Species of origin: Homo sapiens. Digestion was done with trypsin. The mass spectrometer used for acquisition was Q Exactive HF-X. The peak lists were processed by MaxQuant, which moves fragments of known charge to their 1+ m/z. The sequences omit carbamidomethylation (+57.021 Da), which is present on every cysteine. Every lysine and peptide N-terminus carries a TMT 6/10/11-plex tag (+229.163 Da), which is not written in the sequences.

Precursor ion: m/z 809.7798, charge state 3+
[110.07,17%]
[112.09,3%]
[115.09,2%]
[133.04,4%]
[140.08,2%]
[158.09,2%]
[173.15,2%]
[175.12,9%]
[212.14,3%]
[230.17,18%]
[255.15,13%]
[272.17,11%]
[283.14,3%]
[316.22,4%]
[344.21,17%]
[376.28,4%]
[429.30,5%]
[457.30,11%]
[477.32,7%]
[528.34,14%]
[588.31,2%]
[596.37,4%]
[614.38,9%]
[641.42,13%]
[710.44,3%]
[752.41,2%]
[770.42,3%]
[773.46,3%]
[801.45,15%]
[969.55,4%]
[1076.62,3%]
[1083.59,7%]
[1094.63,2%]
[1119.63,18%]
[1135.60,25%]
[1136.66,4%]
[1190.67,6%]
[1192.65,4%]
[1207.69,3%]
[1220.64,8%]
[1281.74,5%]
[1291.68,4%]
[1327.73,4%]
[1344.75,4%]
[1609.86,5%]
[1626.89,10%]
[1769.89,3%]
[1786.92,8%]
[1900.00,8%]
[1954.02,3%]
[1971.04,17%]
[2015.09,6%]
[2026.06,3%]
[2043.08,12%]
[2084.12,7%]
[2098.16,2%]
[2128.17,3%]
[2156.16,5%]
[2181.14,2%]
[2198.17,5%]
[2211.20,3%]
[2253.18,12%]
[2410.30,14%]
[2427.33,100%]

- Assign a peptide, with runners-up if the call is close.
  NLALCPANHAPLREQGAIPR
Probability: 0.99

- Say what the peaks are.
  imm H at 110.07, imm R-NH3 at 112.09, imm C(cam) at 133.04, y1-NH3 at 158.09, y1 at 175.12, cleaved tag at 230.17, y2-NH3 at 255.15, y2 at 272.17, int PAN at 283.14, a1 at 316.22, b1 at 344.21, a2 at 429.30, b2 at 457.30, b3 at 528.34, b4 at 641.42, y7-H2O at 752.41, y7 at 770.42, a5 at 773.46, b5 at 801.45, b7 at 969.55, b8 at 1083.59, y10-NH3 at 1119.63, y10 at 1136.66, y11-NH3 at 1190.67, a9 at 1192.65, y11 at 1207.69, b9 at 1220.64, b10 at 1291.68, y12-NH3 at 1327.73, y12 at 1344.75, y15-NH3 at 1609.86, y15 at 1626.89, y16-NH3 at 1769.89, y16 at 1786.92, y17 at 1900.00, b16-H2O at 1954.02, y18 at 1971.04, a17 at 2015.09, b17-NH3 at 2026.06, b17 at 2043.08, y19 at 2084.12, a18 at 2128.17, b18 at 2156.16, precursor at 2427.33

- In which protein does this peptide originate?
  Catenin beta-1 (CTNNB1, P35222), residues 516 to 535.

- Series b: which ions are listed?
  b1, b2, b3, b4, b5, b7, b8, b9, b10, b17 and b18.